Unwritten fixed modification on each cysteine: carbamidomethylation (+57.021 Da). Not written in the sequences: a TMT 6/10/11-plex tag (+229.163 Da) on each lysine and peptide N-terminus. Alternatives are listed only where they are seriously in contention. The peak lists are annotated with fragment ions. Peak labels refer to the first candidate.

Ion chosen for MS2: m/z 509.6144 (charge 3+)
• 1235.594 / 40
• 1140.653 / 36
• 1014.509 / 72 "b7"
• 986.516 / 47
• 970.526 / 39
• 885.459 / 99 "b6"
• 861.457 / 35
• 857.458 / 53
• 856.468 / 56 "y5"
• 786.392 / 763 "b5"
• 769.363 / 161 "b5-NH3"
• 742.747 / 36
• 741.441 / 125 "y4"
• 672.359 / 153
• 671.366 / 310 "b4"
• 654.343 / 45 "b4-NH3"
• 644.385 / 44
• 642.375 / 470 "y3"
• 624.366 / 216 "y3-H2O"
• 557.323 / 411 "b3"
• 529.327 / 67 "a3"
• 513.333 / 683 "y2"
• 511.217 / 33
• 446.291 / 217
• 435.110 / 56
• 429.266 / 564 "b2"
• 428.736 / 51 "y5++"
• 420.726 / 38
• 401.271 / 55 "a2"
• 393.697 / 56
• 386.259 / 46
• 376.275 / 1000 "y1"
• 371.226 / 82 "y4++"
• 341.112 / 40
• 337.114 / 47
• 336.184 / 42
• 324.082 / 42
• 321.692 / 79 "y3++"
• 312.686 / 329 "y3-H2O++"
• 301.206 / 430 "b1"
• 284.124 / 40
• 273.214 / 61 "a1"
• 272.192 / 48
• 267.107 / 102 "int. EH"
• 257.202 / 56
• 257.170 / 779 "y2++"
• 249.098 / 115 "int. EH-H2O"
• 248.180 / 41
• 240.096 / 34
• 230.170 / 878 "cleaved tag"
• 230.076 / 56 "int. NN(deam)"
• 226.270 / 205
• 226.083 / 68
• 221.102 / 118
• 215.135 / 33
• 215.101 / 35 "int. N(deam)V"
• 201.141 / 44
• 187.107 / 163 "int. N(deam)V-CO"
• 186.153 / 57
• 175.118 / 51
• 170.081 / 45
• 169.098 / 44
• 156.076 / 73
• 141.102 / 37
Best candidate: AQQNN(deam)VEHK - 0.99
PTMs: deamidation on N5; Elemental formula: C59[13C]8H109N17[15N]2O21; Calculated mass: 1525.8255 Da; Precursor error: -2.7 ppm; Share of listed intensity explained: 80%; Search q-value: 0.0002; Taxon: Homo sapiens

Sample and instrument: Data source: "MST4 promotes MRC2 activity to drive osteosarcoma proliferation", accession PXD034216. The sample was obtained from Homo sapiens. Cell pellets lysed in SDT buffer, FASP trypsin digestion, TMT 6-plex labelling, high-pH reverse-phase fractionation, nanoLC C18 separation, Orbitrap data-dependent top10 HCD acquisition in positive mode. Sample conditions: strain: SaOS-2; material: osteosarcoma cells; tmt mix: MST4 overexpression and empty vector control, three replicates each. Proteins were subjected to digestion with trypsin. Instrument: Orbitrap Fusion, HCD.